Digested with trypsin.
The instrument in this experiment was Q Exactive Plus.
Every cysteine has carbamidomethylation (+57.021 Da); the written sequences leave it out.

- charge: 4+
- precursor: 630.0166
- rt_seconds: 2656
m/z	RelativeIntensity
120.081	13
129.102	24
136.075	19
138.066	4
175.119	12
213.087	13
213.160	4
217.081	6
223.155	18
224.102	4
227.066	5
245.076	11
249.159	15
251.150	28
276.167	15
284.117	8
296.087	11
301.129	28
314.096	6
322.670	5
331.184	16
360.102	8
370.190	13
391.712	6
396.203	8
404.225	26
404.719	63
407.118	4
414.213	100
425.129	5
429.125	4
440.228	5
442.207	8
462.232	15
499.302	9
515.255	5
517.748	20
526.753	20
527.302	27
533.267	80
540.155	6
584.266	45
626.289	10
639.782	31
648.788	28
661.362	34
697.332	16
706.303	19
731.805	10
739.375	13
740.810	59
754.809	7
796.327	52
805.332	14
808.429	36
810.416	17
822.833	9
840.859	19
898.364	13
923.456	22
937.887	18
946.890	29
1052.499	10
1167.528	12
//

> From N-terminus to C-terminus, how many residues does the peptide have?
A total of 20 residues.

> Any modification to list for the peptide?
The answer is yes: phosphorylation on S9.

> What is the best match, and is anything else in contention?
IYHLPDAES[Phospho]DEDEDFKEQTR
Reliability: high, 99%

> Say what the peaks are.
414.213 -> b3, 533.267 -> y4, 404.719 -> y6^2+, 740.810 -> y12-H3PO4^2+, 584.266 -> y9^2+, 808.429 -> y6, 661.362 -> y5, 639.782 -> y10-H2O^2+, 946.890 -> y16-H3PO4^2+, 301.129 -> int YH, 251.150 -> int HL, 648.788 -> y10^2+, 527.302 -> b4, 404.225 -> y3, 923.456 -> y7, 517.748 -> y8-H2O^2+, 526.753 -> y8^2+, 840.859 -> y14-H3PO4^2+, 136.075 -> immonium Y, 706.303 -> y11^2+, 223.155 -> int HL-CO, 810.416 -> b7, 331.184 -> y5^2+, 249.159 -> a2, 276.167 -> y2, 462.232 -> y7^2+, 805.332 -> y13-H3PO4^2+, 898.364 -> y15-H3PO4^2+, 213.087 -> int PD, 370.190 -> b6^2+, 120.081 -> immonium F, 739.375 -> b6, 175.119 -> y1, 1167.528 -> y9, 245.076 -> int DE, 1052.499 -> y8, 499.302 -> a4, 360.102 -> int DED, 396.203 -> b3-H2O, 217.081 -> int DE-CO, 515.255 -> y4-H2O, 322.670 -> y5-NH3^2+, 227.066 -> int DE-H2O

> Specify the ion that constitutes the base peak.
The signal at m/z 414.213 corresponds to b3, namely the first 3 residues (IYH), charge 1+.